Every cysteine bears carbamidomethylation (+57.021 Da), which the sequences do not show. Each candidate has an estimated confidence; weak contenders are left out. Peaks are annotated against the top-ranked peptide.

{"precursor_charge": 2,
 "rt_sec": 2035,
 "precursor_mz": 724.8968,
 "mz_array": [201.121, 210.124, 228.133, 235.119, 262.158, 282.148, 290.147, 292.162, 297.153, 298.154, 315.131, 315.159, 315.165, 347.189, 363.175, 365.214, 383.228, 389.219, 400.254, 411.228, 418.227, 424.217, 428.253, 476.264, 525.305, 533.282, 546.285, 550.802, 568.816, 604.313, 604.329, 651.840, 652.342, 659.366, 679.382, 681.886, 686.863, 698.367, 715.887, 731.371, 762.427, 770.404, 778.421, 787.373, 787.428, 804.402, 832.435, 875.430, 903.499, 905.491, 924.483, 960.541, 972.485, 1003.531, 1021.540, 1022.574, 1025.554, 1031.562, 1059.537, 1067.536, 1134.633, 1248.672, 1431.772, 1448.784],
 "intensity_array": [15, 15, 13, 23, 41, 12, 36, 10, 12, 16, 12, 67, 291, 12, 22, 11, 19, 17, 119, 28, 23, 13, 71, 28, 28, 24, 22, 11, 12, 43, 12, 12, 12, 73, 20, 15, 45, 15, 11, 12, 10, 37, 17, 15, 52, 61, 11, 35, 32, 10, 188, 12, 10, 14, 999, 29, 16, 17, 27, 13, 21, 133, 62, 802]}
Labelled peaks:
ion	m/z
y10	1021.540
precursor	1448.784
b3	315.165
y9	924.483
y12	1248.672
a4	400.254
y7	659.366
b4	428.253
y8	787.428
y8-NH3	770.404
b8	903.499
b5	525.305
b4-NH3	411.228
internal PHQLG	533.282
internal PH	235.119
y4	418.227
y6	546.285
internal PHQ	363.175
y11	1134.633
b10	1031.562
b2	201.121
y10-H2O	1003.531
internal IN	228.133
y3	347.189
b9	960.541
b13 2+	651.840
b13 2+ isotope	652.342
b3-H2O	297.153
precursor-H2O 2+	715.887
Peptide call: SINIPHQLGAAEAK
Reliability: 0.99
Mods: none
Error: +0.5 ppm
Explained intensity: 80%
Source protein: Polyhydroxyalkanoic acid system protein (CCNA_03213, A0A0H3CCJ7)
Organism: Caulobacter vibrioides
Measured neutral mass: 1447.779 Da
Cleavage: one end was not made by the enzyme
Order taken from the database: S1-I2, E12-A13

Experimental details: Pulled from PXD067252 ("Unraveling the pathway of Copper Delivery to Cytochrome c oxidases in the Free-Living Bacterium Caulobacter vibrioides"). In terms of species, the sample is from Caulobacter vibrioides NA1000. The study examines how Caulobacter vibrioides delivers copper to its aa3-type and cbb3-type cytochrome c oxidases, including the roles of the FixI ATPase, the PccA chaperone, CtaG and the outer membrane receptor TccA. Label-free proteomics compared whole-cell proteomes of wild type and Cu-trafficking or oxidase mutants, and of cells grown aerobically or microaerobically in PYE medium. Washed cell pellets lysed by pressure disruption with 0.01% SDS; FASP with DTT/iodoacetamide and overnight trypsin digestion; nanoElute C18 25 cm nano-LC coupled to timsTOF Pro, DDA-PASEF, Mascot search. Peptides were produced with trypsin as the protease. Instrument used: timsTOF Pro.